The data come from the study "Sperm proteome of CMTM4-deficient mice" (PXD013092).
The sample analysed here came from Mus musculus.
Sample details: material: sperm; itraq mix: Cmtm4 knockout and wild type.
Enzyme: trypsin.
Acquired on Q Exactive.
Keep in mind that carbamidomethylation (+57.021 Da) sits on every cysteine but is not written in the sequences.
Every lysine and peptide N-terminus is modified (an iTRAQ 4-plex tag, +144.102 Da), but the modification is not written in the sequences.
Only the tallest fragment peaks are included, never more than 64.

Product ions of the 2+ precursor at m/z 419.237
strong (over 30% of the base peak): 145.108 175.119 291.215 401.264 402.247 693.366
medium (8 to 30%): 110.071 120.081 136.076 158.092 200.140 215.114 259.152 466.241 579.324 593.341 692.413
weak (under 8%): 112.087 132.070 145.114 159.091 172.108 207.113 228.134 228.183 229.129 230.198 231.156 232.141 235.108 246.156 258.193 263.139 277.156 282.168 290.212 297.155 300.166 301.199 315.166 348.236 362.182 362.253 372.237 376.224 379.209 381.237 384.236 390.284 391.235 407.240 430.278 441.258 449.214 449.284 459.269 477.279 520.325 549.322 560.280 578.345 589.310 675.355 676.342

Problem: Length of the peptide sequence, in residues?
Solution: The peptide has 7 residues.

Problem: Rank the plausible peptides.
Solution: GGISFGR, confident

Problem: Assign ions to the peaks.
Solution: 112.087: R-NH3 immonium | 120.081: F immonium | 145.108: whole tag | 158.092: y1-NH3 | 175.119: y1 | 215.114: y2-NH3 | 231.156: a2 | 232.141: y2 | 259.152: b2 | 362.182: y3-NH3 | 372.237: b3 | 379.209: y3 | 441.258: b4-H2O | 449.214: y4-NH3 | 459.269: b4 | 466.241: y4 | 579.324: y5

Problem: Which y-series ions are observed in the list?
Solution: y1, y2, y3, y4 and y5.

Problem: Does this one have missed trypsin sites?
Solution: The peptide contains none.

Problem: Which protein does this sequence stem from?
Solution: Astrotactin-2 (Astn2, Q80Z10), residues 403 to 409.